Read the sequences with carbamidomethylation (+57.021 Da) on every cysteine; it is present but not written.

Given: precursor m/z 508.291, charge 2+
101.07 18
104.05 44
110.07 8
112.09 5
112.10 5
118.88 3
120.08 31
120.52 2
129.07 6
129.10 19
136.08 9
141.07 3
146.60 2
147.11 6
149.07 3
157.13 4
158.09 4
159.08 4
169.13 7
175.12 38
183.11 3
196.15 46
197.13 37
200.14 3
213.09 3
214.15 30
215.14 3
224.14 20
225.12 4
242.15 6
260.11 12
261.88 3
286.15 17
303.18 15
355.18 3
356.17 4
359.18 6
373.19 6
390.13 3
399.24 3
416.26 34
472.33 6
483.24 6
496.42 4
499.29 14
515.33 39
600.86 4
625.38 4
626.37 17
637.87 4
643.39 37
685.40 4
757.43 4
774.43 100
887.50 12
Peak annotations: [(175.12, "y1 +R"), (303.18, "y2 +Q"), (416.26, "y3 +I"), (515.33, "y4 +V"), (643.39, "y5 +Q"), (774.43, "y6 +M"), (887.50, "y7 +L"), (242.15, "b2 +QL"), (373.19, "b3 +M"), (158.09, "y1-NH3"), (286.15, "y2-NH3"), (399.24, "y3-NH3"), (626.37, "y5-NH3"), (224.14, "b2-H2O"), (225.12, "b2-NH3"), (355.18, "b3-H2O"), (356.17, "b3-NH3"), (483.24, "b4-H2O"), (101.07, "a1"), (214.15, "a2"), (499.29, "precursor-H2O++"), (260.11, "internal MQ"), (359.18, "internal MQV"), (104.05, "imm. M"), (112.09, "imm. R-NH3")]
Sequence: QLMQVIQR - confident
Modifications: none
Matched intensity: 67%
Cleavages seen: 7 of 7
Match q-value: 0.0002
From protein: UvrABC system protein A (uvrA, S5ZP57)
Neutral mass: 1014.567 Da
Order not fixed by the main ion series: none

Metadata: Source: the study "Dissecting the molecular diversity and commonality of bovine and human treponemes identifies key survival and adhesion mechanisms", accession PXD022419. Recorded for this sample: organism: Treponema pedis; material: cell pellet. The sample was digested using trypsin. These spectra were measured on Q Exactive.